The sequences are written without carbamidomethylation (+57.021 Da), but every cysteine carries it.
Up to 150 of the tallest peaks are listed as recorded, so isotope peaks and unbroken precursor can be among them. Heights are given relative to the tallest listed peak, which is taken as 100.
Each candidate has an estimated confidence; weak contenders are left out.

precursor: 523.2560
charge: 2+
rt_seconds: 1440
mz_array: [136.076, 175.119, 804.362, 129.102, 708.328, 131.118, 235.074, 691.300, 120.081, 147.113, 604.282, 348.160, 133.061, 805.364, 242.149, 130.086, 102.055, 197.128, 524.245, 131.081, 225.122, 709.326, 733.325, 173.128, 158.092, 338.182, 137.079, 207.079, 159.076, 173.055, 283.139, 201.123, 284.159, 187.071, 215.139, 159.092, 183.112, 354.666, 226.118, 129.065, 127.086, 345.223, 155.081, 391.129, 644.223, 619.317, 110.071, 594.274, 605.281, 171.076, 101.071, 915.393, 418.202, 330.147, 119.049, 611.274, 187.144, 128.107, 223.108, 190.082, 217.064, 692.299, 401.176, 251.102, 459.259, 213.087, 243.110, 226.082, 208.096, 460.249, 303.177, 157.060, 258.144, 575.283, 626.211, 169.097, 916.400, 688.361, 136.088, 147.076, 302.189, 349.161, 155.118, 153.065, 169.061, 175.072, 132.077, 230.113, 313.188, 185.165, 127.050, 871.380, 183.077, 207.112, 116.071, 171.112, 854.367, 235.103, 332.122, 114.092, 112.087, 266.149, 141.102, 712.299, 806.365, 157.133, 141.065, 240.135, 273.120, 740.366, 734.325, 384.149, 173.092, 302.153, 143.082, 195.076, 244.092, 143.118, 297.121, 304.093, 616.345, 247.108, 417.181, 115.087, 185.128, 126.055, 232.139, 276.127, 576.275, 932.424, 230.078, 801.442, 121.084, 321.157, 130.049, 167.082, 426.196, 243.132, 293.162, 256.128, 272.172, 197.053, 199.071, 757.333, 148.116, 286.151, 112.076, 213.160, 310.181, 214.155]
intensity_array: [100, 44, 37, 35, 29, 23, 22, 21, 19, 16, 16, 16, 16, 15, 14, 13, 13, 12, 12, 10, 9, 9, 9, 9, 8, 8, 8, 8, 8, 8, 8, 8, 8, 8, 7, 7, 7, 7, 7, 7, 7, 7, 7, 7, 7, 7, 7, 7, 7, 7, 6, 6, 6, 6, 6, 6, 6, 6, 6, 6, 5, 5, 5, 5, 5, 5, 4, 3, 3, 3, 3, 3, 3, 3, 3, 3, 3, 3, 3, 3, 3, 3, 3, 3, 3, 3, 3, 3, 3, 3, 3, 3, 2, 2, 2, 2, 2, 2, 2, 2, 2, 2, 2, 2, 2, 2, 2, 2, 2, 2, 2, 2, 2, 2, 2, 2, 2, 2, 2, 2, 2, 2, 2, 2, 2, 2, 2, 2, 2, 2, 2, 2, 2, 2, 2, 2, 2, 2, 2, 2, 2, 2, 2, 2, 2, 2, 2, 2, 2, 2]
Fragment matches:
* 175.119 = y1
* 418.202 = y3
* 604.282 = y4
* 733.325 = y5
* 804.362 = y6
* 932.424 = y7
* 242.149 = b2
* 313.188 = b3
* 158.092 = y1-NH3
* 286.151 = y2-H2O
* 401.176 = y3-NH3
* 915.393 = y7-NH3
* 225.122 = b2-NH3
* 854.367 = b7-NH3
* 214.155 = a2
* 101.071 = immonium Q
* 102.055 = immonium E
* 112.087 = immonium R-NH3
* 159.092 = immonium W
* 605.281 = y4 M+1
* 734.325 = y5 M+1
* 805.364 = y6 M+1
* 806.365 = y6 M+2
* 916.400 = y7-NH3 M+1
Assignment: LQAEWNER (0.98)
Mods: none | Bond coverage: 6 of 7 | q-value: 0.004 | Neutral mass: 1044.497 Da | Order not shown by the fragments: N6-E7

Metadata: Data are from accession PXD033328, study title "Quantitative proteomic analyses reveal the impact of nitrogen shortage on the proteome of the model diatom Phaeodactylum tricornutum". Origin (species): Phaeodactylum tricornutum. Recorded for this sample: strain: Pt1 CCMP2561; material: cells; time: 7 days. Enzyme: trypsin. The fragmentation method was HCD, and the measurements were made on Q Exactive HF.